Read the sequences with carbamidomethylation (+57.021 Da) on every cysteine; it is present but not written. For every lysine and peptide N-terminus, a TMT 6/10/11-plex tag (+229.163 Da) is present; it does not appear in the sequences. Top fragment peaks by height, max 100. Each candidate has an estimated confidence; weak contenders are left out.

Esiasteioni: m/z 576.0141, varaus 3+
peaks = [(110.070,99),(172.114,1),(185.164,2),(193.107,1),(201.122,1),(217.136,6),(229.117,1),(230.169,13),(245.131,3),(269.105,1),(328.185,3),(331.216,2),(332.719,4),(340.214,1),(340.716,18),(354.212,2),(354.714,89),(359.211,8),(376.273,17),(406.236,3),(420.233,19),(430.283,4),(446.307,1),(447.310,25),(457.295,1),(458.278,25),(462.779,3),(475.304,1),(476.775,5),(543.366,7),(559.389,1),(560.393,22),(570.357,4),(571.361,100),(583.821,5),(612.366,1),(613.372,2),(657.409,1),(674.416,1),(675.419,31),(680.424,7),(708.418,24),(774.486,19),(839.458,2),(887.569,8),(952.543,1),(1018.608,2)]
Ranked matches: {"EVLHMLVDLAK": "99%"}
Mods: only the fixed ones
Chemical formula: C73[13C]8H138N16[15N]2O20S
Calculated mass: 1725.0265 Da
Precursor error: -3.5 ppm
Share of listed intensity explained: 92%
Neutral mass: 1725.020 Da
Fragment annotation:
m/z 376.273: y1
m/z 447.310: y2
m/z 560.393: y3
m/z 675.419: y4
m/z 774.486: y5
m/z 887.569: y6
m/z 1018.608: y7
m/z 359.211: b1
m/z 458.278: b2
m/z 571.361: b3
m/z 708.418: b4
m/z 354.714: b4^2
m/z 839.458: b5
m/z 420.233: b5^2
m/z 952.543: b6
m/z 476.775: b6^2
m/z 583.821: b8^2
m/z 657.409: y4-18
m/z 331.216: a1
m/z 430.283: a2
m/z 543.366: a3
m/z 680.424: a4
m/z 201.122: internal DL-28
m/z 217.136: internal ML-28
m/z 229.117: internal DL
m/z 245.131: internal ML
m/z 269.105: internal HM
m/z 328.185: internal LVD
m/z 110.070: imm. H
m/z 230.169: whole tag

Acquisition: Protease for the digest: trypsin. Method used for fragmentation: HCD.